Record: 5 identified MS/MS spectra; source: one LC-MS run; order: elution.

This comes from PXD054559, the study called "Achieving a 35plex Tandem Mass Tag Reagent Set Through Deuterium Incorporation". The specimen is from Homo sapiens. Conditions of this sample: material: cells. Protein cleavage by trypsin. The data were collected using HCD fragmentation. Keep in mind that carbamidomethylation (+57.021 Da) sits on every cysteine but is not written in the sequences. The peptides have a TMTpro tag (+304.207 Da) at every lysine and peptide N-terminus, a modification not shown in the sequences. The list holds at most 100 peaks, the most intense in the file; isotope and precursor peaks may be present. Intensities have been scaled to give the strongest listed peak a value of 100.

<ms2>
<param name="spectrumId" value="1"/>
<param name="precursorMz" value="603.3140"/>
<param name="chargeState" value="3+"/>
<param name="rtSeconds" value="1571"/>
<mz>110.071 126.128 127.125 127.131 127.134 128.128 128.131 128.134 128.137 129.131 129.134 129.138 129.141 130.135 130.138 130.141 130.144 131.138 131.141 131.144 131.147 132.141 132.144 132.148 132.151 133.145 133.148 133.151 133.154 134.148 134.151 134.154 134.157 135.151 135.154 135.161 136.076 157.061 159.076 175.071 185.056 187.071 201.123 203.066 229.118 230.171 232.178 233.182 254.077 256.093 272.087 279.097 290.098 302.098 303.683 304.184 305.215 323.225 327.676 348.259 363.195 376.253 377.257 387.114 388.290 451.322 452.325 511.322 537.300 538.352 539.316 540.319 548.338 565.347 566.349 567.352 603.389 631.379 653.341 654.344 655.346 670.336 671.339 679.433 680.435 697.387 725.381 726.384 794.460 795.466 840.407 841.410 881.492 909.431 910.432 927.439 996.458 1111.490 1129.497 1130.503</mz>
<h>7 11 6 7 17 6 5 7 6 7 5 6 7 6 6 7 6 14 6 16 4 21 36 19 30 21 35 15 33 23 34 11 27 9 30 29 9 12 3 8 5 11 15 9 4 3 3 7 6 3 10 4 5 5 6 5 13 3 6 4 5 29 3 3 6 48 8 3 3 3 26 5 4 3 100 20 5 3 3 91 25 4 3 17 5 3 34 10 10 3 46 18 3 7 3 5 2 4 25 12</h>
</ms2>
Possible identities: {"AYDADSSDIDK": "almost certain"}
Mods: only the fixed ones | Error: +3.8 ppm | Measured neutral mass: 1806.920 Da | Residues the ladder does not order: none
Fragment ions: 126.128 reporter ion, 127.125 reporter ion, 127.131 reporter ion, 127.134 reporter ion, 128.128 reporter ion, 128.131 reporter ion, 128.134 reporter ion, 128.137 reporter ion, 129.131 reporter ion, 129.134 reporter ion, 129.138 reporter ion, 129.141 reporter ion, 130.135 reporter ion, 130.138 reporter ion, 130.141 reporter ion, 130.144 reporter ion, 131.138 reporter ion, 131.141 reporter ion, 131.144 reporter ion, 131.147 reporter ion, 132.141 reporter ion, 132.144 reporter ion, 132.148 reporter ion, 132.151 reporter ion, 133.145 reporter ion, 133.148 reporter ion, 133.151 reporter ion, 133.154 reporter ion, 134.148 reporter ion, 134.151 reporter ion, 134.154 reporter ion, 134.157 reporter ion, 135.151 reporter ion, 135.154 reporter ion, 135.161 reporter ion, 136.076 Imm-Y, 157.061 internal SS-H2O, 159.076 internal DA-CO, 175.071 internal SS, 185.056 internal DS-H2O, 187.071 internal DA, 201.123 internal DI-CO, 203.066 internal DS, 229.118 internal DI, 272.087 internal DSS-H2O, 279.097 internal YD, 290.098 internal DSS, 302.098 internal DAD, 305.215 tag ion, 348.259 a1, 376.253 b1, 377.257 b1 isotope, 451.322 y1, 452.325 y1 isotope, 511.322 a2, 539.316 b2, 540.319 b2 isotope, 548.338 y2-H2O, 566.349 y2, 567.352 y2 isotope, 654.344 b3, 655.346 b3 isotope, 679.433 y3, 680.435 y3 isotope, 697.387 a4, 725.381 b4, 726.384 b4 isotope, 794.460 y4, 795.466 y4 isotope, 840.407 b5, 841.410 b5 isotope, 881.492 y5, 909.431 b6-H2O, 910.432 b6-H2O isotope, 927.439 b6, 996.458 b7-H2O, 1111.490 b8-H2O, 1129.497 b8, 1130.503 b8 isotope

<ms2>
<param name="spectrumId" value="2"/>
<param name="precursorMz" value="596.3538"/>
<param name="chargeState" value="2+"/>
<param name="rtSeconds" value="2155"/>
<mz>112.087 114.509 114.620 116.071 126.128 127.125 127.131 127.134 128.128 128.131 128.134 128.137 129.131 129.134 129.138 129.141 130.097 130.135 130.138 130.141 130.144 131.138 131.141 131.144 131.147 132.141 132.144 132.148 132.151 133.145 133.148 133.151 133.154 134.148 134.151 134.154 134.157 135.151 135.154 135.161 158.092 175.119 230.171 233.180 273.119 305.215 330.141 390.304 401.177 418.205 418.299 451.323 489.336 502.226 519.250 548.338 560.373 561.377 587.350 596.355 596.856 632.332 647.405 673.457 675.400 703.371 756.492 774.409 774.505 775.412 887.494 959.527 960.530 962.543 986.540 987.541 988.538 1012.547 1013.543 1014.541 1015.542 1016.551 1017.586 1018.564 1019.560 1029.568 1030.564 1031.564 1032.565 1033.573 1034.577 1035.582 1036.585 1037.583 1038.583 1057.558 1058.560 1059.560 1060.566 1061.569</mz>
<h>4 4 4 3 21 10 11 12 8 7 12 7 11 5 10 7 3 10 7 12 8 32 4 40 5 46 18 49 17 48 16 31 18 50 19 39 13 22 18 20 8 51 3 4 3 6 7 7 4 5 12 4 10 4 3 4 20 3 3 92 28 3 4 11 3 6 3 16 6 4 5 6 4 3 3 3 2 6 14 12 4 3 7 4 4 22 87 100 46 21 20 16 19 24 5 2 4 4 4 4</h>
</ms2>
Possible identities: {"LAALTAGDR": "almost certain"}
Mods: only the fixed ones | Error: -1.1 ppm | Measured neutral mass: 1190.693 Da | Residues the ladder does not order: A6-D8
Fragment ions: 112.087 Imm-R-NH3, 126.128 reporter ion, 127.125 reporter ion, 127.131 reporter ion, 127.134 reporter ion, 128.128 reporter ion, 128.131 reporter ion, 128.134 reporter ion, 128.137 reporter ion, 129.131 reporter ion, 129.134 reporter ion, 129.138 reporter ion, 129.141 reporter ion, 130.135 reporter ion, 130.138 reporter ion, 130.141 reporter ion, 130.144 reporter ion, 131.138 reporter ion, 131.141 reporter ion, 131.144 reporter ion, 131.147 reporter ion, 132.141 reporter ion, 132.144 reporter ion, 132.148 reporter ion, 132.151 reporter ion, 133.145 reporter ion, 133.148 reporter ion, 133.151 reporter ion, 133.154 reporter ion, 134.148 reporter ion, 134.151 reporter ion, 134.154 reporter ion, 134.157 reporter ion, 135.151 reporter ion, 135.154 reporter ion, 135.161 reporter ion, 158.092 y1-NH3, 175.119 y1, 273.119 y2-NH3, 305.215 tag ion, 330.141 y3-NH3, 390.304 a1, 401.177 y4-NH3, 418.205 y4, 418.299 b1, 489.336 b2, 502.226 y5-NH3, 519.250 y5, 560.373 b3, 561.377 b3 isotope, 587.350 prec-H2O^2, 596.355 prec^2, 596.856 prec^2 isotope, 632.332 y6, 673.457 b4, 703.371 y7, 756.492 b5-H2O, 774.409 y8, 774.505 b5, 775.412 y8 isotope, 1017.586 b8

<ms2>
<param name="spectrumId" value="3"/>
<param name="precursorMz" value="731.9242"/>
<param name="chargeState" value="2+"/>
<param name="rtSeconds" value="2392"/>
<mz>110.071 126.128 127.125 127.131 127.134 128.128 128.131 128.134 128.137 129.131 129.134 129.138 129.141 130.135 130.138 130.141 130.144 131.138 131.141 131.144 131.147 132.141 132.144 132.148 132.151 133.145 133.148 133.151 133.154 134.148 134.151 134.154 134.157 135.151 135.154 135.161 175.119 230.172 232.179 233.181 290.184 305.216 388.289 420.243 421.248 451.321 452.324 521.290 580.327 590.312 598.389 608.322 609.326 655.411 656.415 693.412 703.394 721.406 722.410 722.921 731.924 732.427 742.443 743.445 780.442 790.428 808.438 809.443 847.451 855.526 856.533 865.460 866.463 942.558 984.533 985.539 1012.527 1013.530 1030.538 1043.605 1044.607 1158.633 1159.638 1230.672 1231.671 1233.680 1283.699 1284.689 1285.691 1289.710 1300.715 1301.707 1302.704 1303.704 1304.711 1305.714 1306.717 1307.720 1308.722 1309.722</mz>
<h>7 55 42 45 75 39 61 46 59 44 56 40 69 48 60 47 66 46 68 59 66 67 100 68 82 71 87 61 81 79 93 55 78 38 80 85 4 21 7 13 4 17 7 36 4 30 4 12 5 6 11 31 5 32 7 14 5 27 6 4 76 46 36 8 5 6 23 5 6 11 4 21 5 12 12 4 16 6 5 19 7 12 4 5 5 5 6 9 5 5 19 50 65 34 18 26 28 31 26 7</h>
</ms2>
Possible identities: {"DTSLSGFK": "almost certain"}
Mods: only the fixed ones | Error: +1.0 ppm | Measured neutral mass: 1461.834 Da | Residues the ladder does not order: none
Fragment ions: 126.128 reporter ion, 127.125 reporter ion, 127.131 reporter ion, 127.134 reporter ion, 128.128 reporter ion, 128.131 reporter ion, 128.134 reporter ion, 128.137 reporter ion, 129.131 reporter ion, 129.134 reporter ion, 129.138 reporter ion, 129.141 reporter ion, 130.135 reporter ion, 130.138 reporter ion, 130.141 reporter ion, 130.144 reporter ion, 131.138 reporter ion, 131.141 reporter ion, 131.144 reporter ion, 131.147 reporter ion, 132.141 reporter ion, 132.144 reporter ion, 132.148 reporter ion, 132.151 reporter ion, 133.145 reporter ion, 133.148 reporter ion, 133.151 reporter ion, 133.154 reporter ion, 134.148 reporter ion, 134.151 reporter ion, 134.154 reporter ion, 134.157 reporter ion, 135.151 reporter ion, 135.154 reporter ion, 135.161 reporter ion, 305.216 tag ion, 420.243 b1, 421.248 b1 isotope, 451.321 y1, 452.324 y1 isotope, 521.290 b2, 580.327 a3, 590.312 b3-H2O, 598.389 y2, 608.322 b3, 609.326 b3 isotope, 655.411 y3, 656.415 y3 isotope, 693.412 a4, 703.394 b4-H2O, 721.406 b4, 722.410 b4 isotope, 722.921 prec-H2O^2, 731.924 prec^2, 732.427 prec^2 isotope, 742.443 y4, 743.445 y4 isotope, 780.442 a5, 790.428 b5-H2O, 808.438 b5, 809.443 b5 isotope, 847.451 b6-H2O, 855.526 y5, 856.533 y5 isotope, 865.460 b6, 866.463 b6 isotope, 942.558 y6, 984.533 a7, 985.539 a7 isotope, 1012.527 b7, 1013.530 b7 isotope, 1043.605 y7, 1044.607 y7 isotope

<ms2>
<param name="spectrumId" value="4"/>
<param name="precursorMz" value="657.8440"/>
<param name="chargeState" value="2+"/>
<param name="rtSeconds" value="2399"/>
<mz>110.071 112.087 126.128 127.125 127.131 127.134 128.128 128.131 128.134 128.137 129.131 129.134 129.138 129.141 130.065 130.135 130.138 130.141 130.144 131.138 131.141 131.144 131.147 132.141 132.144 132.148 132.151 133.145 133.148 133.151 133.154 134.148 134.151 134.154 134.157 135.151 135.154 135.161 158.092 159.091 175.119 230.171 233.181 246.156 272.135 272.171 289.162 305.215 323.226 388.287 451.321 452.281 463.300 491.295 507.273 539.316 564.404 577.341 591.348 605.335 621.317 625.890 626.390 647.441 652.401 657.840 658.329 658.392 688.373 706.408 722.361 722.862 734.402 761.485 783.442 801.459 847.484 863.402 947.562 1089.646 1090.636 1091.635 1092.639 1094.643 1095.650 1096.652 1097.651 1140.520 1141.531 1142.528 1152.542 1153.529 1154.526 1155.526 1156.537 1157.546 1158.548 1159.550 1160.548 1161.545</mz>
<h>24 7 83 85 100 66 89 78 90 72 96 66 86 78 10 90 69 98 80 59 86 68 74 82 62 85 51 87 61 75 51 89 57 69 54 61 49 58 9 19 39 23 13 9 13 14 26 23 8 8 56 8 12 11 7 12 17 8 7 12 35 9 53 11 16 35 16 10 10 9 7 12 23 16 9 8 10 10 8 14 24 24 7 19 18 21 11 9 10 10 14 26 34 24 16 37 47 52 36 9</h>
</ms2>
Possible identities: {"FSLMNENR": "almost certain"}
Mods: only the fixed ones | Error: +0.9 ppm | Measured neutral mass: 1313.673 Da | Residues the ladder does not order: N5-E6
Fragment ions: 112.087 Imm-R-NH3, 126.128 reporter ion, 127.125 reporter ion, 127.131 reporter ion, 127.134 reporter ion, 128.128 reporter ion, 128.131 reporter ion, 128.134 reporter ion, 128.137 reporter ion, 129.131 reporter ion, 129.134 reporter ion, 129.138 reporter ion, 129.141 reporter ion, 130.135 reporter ion, 130.138 reporter ion, 130.141 reporter ion, 130.144 reporter ion, 131.138 reporter ion, 131.141 reporter ion, 131.144 reporter ion, 131.147 reporter ion, 132.141 reporter ion, 132.144 reporter ion, 132.148 reporter ion, 132.151 reporter ion, 133.145 reporter ion, 133.148 reporter ion, 133.151 reporter ion, 133.154 reporter ion, 134.148 reporter ion, 134.151 reporter ion, 134.154 reporter ion, 134.157 reporter ion, 135.151 reporter ion, 135.154 reporter ion, 135.161 reporter ion, 158.092 y1-NH3, 175.119 y1, 272.135 y2-NH3, 289.162 y2, 305.215 tag ion, 452.281 b1, 539.316 b2, 652.401 b3, 657.840 prec^2, 783.442 b4, 863.402 y7

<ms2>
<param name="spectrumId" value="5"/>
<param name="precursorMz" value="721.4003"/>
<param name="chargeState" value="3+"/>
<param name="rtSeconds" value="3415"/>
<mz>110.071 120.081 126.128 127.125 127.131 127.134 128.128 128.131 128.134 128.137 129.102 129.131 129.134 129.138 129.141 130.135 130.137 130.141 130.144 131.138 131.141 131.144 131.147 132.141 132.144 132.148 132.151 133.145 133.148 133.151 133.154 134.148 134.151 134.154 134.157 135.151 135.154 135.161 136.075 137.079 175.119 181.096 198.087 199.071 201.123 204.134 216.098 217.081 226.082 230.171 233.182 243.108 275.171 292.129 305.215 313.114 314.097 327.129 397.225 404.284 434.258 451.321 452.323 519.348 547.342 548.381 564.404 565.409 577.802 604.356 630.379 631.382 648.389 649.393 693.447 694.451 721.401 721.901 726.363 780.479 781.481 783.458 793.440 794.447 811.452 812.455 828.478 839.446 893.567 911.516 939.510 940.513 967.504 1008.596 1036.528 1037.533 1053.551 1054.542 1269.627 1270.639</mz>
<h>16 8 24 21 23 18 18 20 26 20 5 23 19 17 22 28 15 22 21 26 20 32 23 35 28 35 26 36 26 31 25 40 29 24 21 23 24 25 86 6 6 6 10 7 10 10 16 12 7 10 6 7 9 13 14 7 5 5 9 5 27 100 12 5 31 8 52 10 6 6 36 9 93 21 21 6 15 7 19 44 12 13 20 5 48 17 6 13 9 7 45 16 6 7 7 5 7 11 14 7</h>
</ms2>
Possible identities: {"ELTYQNTDLSEIK": "almost certain"}
Mods: only the fixed ones | Error: +1.3 ppm | Measured neutral mass: 2161.179 Da | Residues the ladder does not order: none
Fragment ions: 126.128 reporter ion, 127.125 reporter ion, 127.131 reporter ion, 127.134 reporter ion, 128.128 reporter ion, 128.131 reporter ion, 128.134 reporter ion, 128.137 reporter ion, 129.131 reporter ion, 129.134 reporter ion, 129.138 reporter ion, 129.141 reporter ion, 130.135 reporter ion, 130.137 reporter ion, 130.141 reporter ion, 130.144 reporter ion, 131.138 reporter ion, 131.141 reporter ion, 131.144 reporter ion, 131.147 reporter ion, 132.141 reporter ion, 132.144 reporter ion, 132.148 reporter ion, 132.151 reporter ion, 133.145 reporter ion, 133.148 reporter ion, 133.151 reporter ion, 133.154 reporter ion, 134.148 reporter ion, 134.151 reporter ion, 134.154 reporter ion, 134.157 reporter ion, 135.151 reporter ion, 135.154 reporter ion, 135.161 reporter ion, 136.075 Imm-Y, 137.079 Imm-Y isotope, 198.087 internal NT-H2O, 199.071 internal TD-H2O, 201.123 internal LS, 216.098 internal NT, 217.081 internal TD, 243.108 internal QN, 292.129 internal YQ, 305.215 tag ion, 434.258 b1, 451.321 y1, 452.323 y1 isotope, 519.348 a2, 547.342 b2, 564.404 y2, 565.409 y2 isotope, 630.379 b3-H2O, 631.382 b3-H2O isotope, 648.389 b3, 649.393 b3 isotope, 693.447 y3, 694.451 y3 isotope, 721.401 prec^3, 780.479 y4, 781.481 y4 isotope, 783.458 a4, 793.440 b4-H2O, 794.447 b4-H2O isotope, 811.452 b4, 812.455 b4 isotope, 893.567 y5, 911.516 a5, 939.510 b5, 940.513 b5 isotope, 1008.596 y6, 1036.528 b6-NH3, 1037.533 b6-NH3 isotope, 1053.551 b6, 1269.627 b8, 1270.639 b8 isotope